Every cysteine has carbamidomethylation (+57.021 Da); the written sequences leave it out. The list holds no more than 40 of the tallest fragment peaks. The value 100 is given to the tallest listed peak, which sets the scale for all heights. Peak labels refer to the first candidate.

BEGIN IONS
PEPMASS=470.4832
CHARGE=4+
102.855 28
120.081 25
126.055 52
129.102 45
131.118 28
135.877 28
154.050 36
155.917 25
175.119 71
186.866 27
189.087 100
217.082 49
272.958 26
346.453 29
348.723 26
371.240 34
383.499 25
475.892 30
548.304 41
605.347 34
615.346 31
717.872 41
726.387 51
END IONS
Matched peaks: no ion series assigned
Hits: no confident match
Observed mass: 1877.904 Da

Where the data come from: Source species: Homo sapiens. Sample conditions: material: cultured cells (cell line). These spectra were measured on Q Exactive HF.